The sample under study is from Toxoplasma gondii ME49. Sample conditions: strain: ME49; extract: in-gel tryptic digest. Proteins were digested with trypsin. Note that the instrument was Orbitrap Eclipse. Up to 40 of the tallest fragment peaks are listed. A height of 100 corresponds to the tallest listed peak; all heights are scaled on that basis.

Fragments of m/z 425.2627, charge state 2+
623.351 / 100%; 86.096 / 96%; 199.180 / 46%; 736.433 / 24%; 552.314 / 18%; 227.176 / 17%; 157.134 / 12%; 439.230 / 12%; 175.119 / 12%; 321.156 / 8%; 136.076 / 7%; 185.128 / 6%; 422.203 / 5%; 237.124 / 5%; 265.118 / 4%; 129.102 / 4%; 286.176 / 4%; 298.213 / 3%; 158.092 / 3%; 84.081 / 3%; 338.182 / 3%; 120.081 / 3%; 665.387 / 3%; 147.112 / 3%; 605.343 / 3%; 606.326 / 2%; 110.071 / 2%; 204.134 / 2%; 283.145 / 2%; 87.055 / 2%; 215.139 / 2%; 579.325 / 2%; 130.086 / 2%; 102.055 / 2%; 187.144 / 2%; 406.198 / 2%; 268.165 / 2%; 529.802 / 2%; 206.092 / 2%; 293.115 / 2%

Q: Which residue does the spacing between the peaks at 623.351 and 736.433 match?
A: The peaks are 113.082 apart, matching leucine or isoleucine (L/I) with residue mass 113.084.

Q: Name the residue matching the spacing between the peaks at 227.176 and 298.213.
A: The difference is 71.037, which corresponds to alanine (A), residue mass 71.037.

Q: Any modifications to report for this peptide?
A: None.

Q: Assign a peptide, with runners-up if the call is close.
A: LLALTYR
Confidence in the match: confident, 99%

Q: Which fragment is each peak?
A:
623.351  y5
86.096  imm. L/I
199.180  a2
736.433  y6
552.314  y4
227.176  b2
157.134  internal LA-CO
439.230  y3
175.119  y1
321.156  y2-NH3
136.076  imm. Y
185.128  internal LA
422.203  y3-NH3
237.124  internal TY-CO
265.118  internal TY
286.176  internal ALT
298.213  b3
158.092  y1-NH3
338.182  y2
605.343  y5-H2O
606.326  y5-NH3
215.139  internal LT
187.144  internal LT-CO
268.165  internal ALT-H2O

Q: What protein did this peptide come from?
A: Uncharacterized protein (TGME49_289540, S8EZZ7), residues 489 to 495.

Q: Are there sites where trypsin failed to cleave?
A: Zero.